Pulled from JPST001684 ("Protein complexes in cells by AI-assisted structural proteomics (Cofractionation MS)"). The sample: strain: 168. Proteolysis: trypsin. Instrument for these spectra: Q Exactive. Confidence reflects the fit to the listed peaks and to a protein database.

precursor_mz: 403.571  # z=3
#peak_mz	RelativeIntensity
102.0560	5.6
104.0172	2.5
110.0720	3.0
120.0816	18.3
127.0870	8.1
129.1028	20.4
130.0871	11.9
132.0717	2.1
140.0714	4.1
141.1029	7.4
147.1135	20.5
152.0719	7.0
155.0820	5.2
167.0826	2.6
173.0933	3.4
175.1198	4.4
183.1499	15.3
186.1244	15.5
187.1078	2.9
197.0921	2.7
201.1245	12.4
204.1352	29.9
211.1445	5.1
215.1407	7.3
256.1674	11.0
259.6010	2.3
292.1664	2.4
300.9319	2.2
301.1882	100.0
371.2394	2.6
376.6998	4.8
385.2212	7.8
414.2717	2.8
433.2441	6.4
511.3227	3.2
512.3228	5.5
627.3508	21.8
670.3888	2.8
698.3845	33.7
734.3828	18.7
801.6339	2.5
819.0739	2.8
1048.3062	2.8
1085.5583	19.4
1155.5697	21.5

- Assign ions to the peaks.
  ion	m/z
y1	147.1135
y2	204.1352
y3	301.1882
y4	414.2717
y5	511.3227
y5^2+	256.1674
b3	385.2212
b5	627.3508
b6	698.3845
y1-18	129.1028
y1-17	130.0871
y2-18	186.1244
y2-17	187.1078
a2	201.1245
a6	670.3888
int(PG-28)	127.0870
int(PG)	155.0820
int(PI-28)	183.1499
int(PI)	211.1445
int(IRIE)	512.3228
immonium E	102.0560

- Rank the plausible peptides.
  DIRIEAPIPGK (99%)

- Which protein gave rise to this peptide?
  DNA translocase SpoIIIE (spoIIIE, P21458), residues 397 to 407; number of other genes with the same peptide: 1.

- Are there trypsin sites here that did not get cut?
  Missed sites: 1, after R3.